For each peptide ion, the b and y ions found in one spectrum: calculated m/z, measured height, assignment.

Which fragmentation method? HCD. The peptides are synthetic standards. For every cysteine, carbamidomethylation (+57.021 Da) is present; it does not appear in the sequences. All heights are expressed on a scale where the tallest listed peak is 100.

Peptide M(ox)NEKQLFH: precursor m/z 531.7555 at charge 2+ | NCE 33
156.077	100	y1+
262.086	10	b2+
303.145	17	y2+
391.128	8	b3+
401.216	2	y6++
416.229	9	y3+
458.238	4	y7++
544.288	6	y4+
647.282	6	b5+
672.383	12	y5+
760.366	10	b6+
801.425	7	y6+
907.434	7	b7+
915.468	3	y7+

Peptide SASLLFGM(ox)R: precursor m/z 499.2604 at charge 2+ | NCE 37
159.076	94	b2+
175.119	24	y1+
246.108	69	b3+
320.168	4	y5++
322.154	2	y2+
359.193	9	b4+
379.176	50	y3+
526.244	100	y4+
639.328	67	y5+
752.412	9	y6+
839.444	17	y7+

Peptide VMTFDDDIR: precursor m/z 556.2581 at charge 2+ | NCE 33
175.119	7	y1+
231.116	23	b2+
288.203	55	y2+
332.164	5	b3+
390.680	2	y6++
403.230	8	y3+
441.204	1	y7++
518.257	12	y4+
633.284	27	y5+
780.352	31	y6+
881.400	100	y7+
1012.440	15	y8+

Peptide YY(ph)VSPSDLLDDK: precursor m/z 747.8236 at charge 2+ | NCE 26
147.113	2	y1+
262.140	4	y2+
377.167	6	y3+
407.100	56	b2+
451.727	5	y8++
490.251	5	y4+
495.243	2	y9++
506.169	28	b3+
593.201	17	b4+
603.335	3	y5+
718.362	1	y6+
805.394	3	y7+
902.447	75	y8+
989.479	100	y9+
1088.547	31	y10+
1118.481	2	b9+

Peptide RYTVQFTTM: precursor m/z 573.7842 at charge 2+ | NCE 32
150.058	46	y1+
251.106	57	y2+
320.172	4	b2+
324.677	9	b5++
352.154	3	y3+
398.211	1	b6++
421.219	11	b3+
448.735	6	b7++
520.288	45	b4+
648.346	100	b5+
795.415	55	b6+
896.462	40	b7+
997.510	16	b8+

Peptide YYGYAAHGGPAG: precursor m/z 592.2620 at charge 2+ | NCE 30
244.129	5	y3+
301.151	1	y4+
327.134	21	b2+
358.172	2	y5+
384.155	13	b3+
495.231	16	y6+
510.730	2	y11++
519.227	4	b10++
566.268	10	y7+
637.305	18	y8+
800.369	9	y9+
857.390	100	y10+
940.395	4	b9+
1020.453	16	y11+

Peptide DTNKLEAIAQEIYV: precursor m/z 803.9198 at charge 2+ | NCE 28
118.086	2	y1+
217.082	3	b2+
281.150	100	y2+
386.695	1	b7++
394.234	7	y3+
443.237	13	b8++
459.220	9	b4+
478.756	17	b9++
523.276	5	y4+
542.785	20	b10++
572.304	11	b5+
607.307	81	b11++
651.335	4	y5+
663.849	7	b12++
701.346	24	b6+
722.372	8	y6+
745.380	4	b13++
772.384	27	b7+
885.468	75	b8+
906.493	1	y8+
956.505	28	b9+
1084.563	14	b10+
1213.606	51	b11+
1326.690	27	b12+

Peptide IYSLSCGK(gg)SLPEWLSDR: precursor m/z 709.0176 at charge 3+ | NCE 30
175.119	12	y1+
277.155	22	b2+
290.146	3	y2+
364.187	11	b3+
377.178	16	y3+
451.722	30	y7++
490.262	15	y4+
508.264	2	y8++
564.303	1	b5+
672.849	2	y10++
676.341	27	y5+
701.360	3	y11++
781.355	6	b7+
805.384	12	y6+
824.891	8	y13++
881.433	5	y14++
902.437	100	y7+
924.949	12	y15++
1006.481	5	y16++
1015.521	10	y8+
1102.553	18	y9+
1110.525	4	b9+
1223.609	2	b10+
1401.712	3	y11+

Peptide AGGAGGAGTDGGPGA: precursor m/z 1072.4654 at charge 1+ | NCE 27
244.129	82	y3+
301.151	32	y4+
358.172	24	y5+
371.167	16	b6+
442.204	25	b7+
473.199	36	y6+
574.247	36	y7+
600.274	21	b9+
631.268	100	y8+
702.305	36	y9+
715.301	72	b10+
759.327	45	y10+
772.322	29	b11+
816.348	76	y11+
829.344	96	b12+
926.396	18	b13+
944.407	47	y13+
983.418	30	b14+

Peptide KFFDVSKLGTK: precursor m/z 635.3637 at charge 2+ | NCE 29
147.113	36	y1+
248.160	5	y2+
276.171	15	b2+
305.182	11	y3+
418.266	10	y4+
423.239	6	b3+
497.782	8	y9++
511.787	5	b9++
538.266	11	b4+
546.361	6	y5+
562.311	5	b10++
571.316	36	y10++
633.393	19	y6+
637.334	6	b5+
724.366	5	b6+
732.461	26	y7+
847.488	40	y8+
852.461	4	b7+
965.545	8	b8+
994.557	100	y9+
1123.615	21	b10+
1141.625	68	y10+